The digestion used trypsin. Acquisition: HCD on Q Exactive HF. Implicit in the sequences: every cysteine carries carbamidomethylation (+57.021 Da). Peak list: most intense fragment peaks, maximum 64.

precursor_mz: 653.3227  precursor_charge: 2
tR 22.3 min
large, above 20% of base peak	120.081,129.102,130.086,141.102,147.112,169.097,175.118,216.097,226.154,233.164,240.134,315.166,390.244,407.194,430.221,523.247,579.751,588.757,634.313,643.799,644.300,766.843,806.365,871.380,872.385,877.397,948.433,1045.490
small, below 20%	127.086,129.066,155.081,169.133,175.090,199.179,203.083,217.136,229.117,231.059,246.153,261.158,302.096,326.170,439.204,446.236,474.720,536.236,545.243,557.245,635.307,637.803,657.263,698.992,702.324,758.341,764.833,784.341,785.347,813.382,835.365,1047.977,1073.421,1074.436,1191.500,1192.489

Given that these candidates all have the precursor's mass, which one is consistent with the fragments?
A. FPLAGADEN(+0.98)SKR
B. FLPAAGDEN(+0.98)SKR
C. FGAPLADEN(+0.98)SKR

B, peptide FLPAAGDEN(+0.98)SKR.

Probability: 98%
Interpreted peaks:
| m/z | ion |
|---|---|
| 120.081 | imm(F) |
| 175.118 | y1 |
| 233.164 | a2 |
| 240.134 | internal-PAA |
| 261.158 | b2 |
| 302.096 | internal-GDE |
| 390.244 | y3 |
| 439.204 | y8(2+) |
| 474.720 | y9(2+) |
| 523.247 | y10(2+) |
| 634.313 | y5 |
| 806.365 | y7 |
| 877.397 | y8 |
| 948.433 | y9 |
| 1045.490 | y10 |